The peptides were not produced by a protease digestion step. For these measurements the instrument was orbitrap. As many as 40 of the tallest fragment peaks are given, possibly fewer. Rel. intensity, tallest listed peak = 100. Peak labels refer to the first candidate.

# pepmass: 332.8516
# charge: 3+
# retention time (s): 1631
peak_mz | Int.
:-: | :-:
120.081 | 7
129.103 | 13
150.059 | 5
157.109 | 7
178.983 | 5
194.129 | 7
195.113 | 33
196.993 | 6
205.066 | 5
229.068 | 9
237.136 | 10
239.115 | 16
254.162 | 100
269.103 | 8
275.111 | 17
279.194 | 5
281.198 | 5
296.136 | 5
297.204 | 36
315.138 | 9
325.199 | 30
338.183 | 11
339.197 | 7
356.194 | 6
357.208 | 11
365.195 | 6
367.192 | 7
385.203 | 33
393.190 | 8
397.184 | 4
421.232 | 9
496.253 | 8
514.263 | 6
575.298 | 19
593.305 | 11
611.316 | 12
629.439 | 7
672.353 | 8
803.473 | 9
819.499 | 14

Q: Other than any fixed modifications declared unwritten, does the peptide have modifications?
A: None.

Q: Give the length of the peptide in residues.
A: The peptide has 9 residues.

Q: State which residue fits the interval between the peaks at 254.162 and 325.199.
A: Gap: 71.037 | Match: alanine (A) | Residue mass: 71.037

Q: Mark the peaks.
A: 254.162 -> b2, 297.204 -> a3, 325.199 -> b3, 575.298 -> y5, 237.136 -> b2-NH3, 672.353 -> y6, 150.059 -> y1

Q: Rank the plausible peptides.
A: RPAPARPTM
Posterior probability: 99%

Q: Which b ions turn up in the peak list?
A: b2 and b3.